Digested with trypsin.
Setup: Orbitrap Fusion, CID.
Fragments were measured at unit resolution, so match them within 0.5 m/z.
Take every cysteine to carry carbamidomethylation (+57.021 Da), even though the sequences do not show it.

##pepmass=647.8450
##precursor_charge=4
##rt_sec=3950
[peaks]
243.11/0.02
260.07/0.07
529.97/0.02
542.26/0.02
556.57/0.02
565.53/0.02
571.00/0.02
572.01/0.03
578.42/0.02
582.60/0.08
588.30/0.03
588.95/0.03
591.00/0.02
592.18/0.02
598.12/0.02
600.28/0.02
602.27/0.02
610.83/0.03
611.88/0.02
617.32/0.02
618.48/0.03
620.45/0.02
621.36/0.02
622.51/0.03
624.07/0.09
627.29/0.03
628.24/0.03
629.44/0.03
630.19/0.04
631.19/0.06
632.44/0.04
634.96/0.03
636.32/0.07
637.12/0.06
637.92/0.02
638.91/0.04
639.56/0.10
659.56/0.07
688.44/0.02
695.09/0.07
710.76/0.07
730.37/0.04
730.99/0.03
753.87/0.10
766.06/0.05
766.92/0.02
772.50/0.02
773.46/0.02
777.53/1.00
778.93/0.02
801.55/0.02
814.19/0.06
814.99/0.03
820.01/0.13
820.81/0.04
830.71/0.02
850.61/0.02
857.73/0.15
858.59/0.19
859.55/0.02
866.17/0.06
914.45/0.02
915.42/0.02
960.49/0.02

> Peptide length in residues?
Residue count: 26.

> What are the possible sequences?
MQAEAQAKAEAAAAAGVAFLAENAKR
Match probability: 0.99
Other candidates: -

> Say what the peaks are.
260.07 b2 | 617.32 y5 | 624.07 y12++ | 695.09 y14++ | 730.37 b7 | 753.87 y23+++ | 766.06 y16++ | 777.53 y24+++ | 801.55 y7 | 820.01 y25+++ | 858.59 b8 | 859.55 b8 isotope | 866.17 y18++

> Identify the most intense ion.
m/z 777.53: y24+++, the last 24 residues (AEAQAKAEAAAAAGVAFLAENAKR), charge 3+.

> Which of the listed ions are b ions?
b2, b7 and b8.